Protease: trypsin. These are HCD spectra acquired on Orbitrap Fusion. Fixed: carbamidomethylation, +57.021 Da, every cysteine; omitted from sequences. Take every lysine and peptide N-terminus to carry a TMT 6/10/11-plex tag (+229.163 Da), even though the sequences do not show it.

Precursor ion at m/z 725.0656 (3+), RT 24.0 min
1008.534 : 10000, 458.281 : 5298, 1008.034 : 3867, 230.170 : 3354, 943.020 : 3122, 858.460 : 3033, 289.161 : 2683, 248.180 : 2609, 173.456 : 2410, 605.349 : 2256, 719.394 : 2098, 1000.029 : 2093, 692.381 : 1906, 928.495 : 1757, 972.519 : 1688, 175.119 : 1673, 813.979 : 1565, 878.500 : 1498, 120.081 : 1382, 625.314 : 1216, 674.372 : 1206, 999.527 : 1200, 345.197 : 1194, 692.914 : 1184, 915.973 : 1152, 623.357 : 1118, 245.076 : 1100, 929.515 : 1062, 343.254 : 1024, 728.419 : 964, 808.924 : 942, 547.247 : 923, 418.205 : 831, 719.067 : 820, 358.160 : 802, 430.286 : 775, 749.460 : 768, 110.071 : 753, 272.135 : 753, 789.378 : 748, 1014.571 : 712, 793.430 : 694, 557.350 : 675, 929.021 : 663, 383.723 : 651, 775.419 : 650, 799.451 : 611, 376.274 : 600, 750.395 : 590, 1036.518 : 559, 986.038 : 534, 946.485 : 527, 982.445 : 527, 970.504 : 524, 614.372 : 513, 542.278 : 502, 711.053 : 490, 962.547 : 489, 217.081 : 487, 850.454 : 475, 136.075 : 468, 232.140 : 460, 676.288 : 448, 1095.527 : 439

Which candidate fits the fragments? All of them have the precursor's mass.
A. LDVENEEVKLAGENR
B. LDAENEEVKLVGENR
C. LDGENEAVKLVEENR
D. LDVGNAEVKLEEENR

D = LDVGNAEVKLEEENR. b and y ions with a match: 12 for A, 10 for B, 12 for C and 22 for D.

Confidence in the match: 0.99
Fragment matches:
| m/z | ion |
|---|---|
| 175.119 | y1 |
| 230.170 | cleaved tag |
| 272.135 | y2-NH3 |
| 289.161 | y2 |
| 343.254 | b1 |
| 418.205 | y3 |
| 430.286 | a2 |
| 458.281 | b2 |
| 547.247 | y4 |
| 557.350 | b3 |
| 614.372 | b4 |
| 623.357 | y8++ |
| 676.288 | y5 |
| 692.914 | b9++ |
| 719.067 | p-H2O+++ |
| 719.394 | p-NH3+++ |
| 728.419 | b5 |
| 749.460 | b10++ |
| 789.378 | y6 |
| 799.451 | b6 |
| 808.924 | y12++ |
| 813.979 | b11++ |
| 858.460 | y13++ |
| 878.500 | b12++ |
| 915.973 | y14++ |
| 928.495 | b7 |
| 943.020 | b13++ |